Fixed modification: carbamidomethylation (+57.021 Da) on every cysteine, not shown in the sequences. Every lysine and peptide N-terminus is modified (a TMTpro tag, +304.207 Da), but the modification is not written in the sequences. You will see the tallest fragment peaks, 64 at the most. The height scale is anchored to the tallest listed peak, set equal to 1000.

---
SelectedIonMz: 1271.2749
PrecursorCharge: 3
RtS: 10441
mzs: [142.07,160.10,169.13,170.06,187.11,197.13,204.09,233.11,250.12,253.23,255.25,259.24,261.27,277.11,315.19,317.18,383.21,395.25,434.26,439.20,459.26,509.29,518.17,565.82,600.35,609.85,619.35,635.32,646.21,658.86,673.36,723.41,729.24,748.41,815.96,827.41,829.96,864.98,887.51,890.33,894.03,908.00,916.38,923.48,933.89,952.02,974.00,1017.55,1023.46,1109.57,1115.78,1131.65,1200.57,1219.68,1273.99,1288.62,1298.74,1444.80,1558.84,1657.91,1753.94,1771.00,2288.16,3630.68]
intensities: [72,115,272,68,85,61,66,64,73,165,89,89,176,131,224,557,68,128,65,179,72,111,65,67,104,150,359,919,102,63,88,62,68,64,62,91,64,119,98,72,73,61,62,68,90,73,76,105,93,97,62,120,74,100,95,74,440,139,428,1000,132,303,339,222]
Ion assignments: b13 = 1657.91, y5 = 635.32, b10-18 = 1298.74, b12 = 1558.84, b3 = 619.35, b19 = 2288.16, b14 = 1771.00, b32 = 3630.68, y3 = 439.20, b11 = 1444.80, b14-17 = 1753.94, b7 = 1017.55, y6 = 748.41
Suggested sequence: GAWPSTLLSVQNVIDCGNAGSCEGGNDLPVWAY
Confidence in the match: high
Modifications: only the fixed ones
Formula: C160[13C]7H252N42[15N]2O54S2
Calculated monoisotopic mass: 3810.7943 Da
Explained intensity: 47%
Bond coverage: 11 of 32
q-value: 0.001
From protein: Cathepsin Z (ctsz, Q9EPP7)
Protein's organism: Cricetulus griseus
Termini: one end was not made by the enzyme

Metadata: The biological material was derived from Cricetulus griseus. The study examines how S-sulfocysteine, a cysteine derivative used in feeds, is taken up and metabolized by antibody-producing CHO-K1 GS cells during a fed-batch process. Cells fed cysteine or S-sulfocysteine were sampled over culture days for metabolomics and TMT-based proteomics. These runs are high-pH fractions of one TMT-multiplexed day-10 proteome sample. Protease for the digest: trypsin. These spectra were measured on timsTOF Pro.